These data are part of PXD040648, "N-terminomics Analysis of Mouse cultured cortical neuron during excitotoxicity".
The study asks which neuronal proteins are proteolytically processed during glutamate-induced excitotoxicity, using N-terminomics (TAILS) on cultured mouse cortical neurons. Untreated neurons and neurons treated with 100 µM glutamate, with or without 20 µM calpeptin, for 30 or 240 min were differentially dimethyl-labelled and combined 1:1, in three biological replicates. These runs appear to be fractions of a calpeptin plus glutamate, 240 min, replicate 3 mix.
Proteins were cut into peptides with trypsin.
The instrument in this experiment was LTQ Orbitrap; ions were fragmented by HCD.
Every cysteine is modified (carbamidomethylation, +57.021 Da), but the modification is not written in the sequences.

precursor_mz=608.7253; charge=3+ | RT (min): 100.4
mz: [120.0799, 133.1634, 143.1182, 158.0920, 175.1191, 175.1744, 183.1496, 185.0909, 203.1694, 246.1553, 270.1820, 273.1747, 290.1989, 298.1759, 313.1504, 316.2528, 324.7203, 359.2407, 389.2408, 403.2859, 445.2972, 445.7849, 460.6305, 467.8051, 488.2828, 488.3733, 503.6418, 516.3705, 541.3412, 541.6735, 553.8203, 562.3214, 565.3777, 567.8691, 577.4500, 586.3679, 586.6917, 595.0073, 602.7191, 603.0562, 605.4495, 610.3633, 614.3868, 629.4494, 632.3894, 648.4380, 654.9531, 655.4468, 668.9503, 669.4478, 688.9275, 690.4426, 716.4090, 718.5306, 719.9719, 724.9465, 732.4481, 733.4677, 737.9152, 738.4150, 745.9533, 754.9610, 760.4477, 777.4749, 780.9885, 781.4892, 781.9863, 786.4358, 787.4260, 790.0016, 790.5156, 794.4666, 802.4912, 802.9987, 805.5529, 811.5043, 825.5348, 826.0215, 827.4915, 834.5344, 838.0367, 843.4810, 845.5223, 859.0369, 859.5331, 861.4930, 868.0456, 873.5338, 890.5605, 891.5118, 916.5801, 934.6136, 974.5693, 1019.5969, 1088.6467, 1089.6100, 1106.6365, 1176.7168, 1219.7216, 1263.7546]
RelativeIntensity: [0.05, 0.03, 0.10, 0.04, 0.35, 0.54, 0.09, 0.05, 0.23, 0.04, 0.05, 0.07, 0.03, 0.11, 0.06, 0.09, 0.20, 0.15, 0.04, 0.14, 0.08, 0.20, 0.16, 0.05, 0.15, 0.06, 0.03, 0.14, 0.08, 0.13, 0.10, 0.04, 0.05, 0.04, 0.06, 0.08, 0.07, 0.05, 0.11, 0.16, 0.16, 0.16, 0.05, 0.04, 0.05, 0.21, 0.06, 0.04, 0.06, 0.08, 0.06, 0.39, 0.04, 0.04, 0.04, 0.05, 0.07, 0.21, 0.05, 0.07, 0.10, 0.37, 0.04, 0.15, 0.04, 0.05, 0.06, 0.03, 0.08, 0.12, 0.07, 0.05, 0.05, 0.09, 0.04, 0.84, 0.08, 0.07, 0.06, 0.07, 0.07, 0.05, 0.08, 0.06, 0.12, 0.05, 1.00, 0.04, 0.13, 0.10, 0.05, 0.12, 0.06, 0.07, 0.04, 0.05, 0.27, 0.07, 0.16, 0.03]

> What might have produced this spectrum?
1) (+32.06)-GILEK(+32.06)ISEIEK(+32.06)EIAR | highly likely

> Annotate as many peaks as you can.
[(175.1191, "y1"), (246.1553, "y2"), (359.2407, "y3"), (488.2828, "y4"), (648.4380, "y5"), (324.7203, "y5++"), (777.4749, "y6"), (389.2408, "y6++"), (890.5605, "y7"), (445.7849, "y7++"), (1019.5969, "y8"), (1106.6365, "y9"), (553.8203, "y9++"), (1219.7216, "y10"), (610.3633, "y10++"), (690.4426, "y11++"), (754.9610, "y12++"), (503.6418, "y12+++"), (811.5043, "y13++"), (541.3412, "y13+++"), (868.0456, "y14++"), (203.1694, "b2"), (316.2528, "b3"), (445.2972, "b4"), (605.4495, "b5"), (718.5306, "b6"), (805.5529, "b7"), (403.2859, "b7++"), (934.6136, "b8"), (467.8051, "b8++"), (668.9503, "b11++"), (733.4677, "b12++"), (790.0016, "b13++"), (825.5348, "b14++"), (158.0920, "y1-NH3"), (760.4477, "y6-NH3"), (873.5338, "y7-NH3"), (1089.6100, "y9-NH3"), (745.9533, "y12-H2O++"), (802.4912, "y13-H2O++"), (802.9987, "y13-NH3++"), (859.0369, "y14-H2O++"), (859.5331, "y14-NH3++"), (724.9465, "b12-NH3++"), (781.4892, "b13-NH3++"), (175.1744, "a2"), (577.4500, "a5"), (602.7191, "precursor-H2O+++"), (603.0562, "precursor-NH3+++"), (290.1989, "int. EK(+32.06)"), (516.3705, "int. ILEK(+32.06)"), (541.6735, "y13+++ isotope"), (669.4478, "b11++ isotope"), (781.9863, "b13-NH3++ isotope")]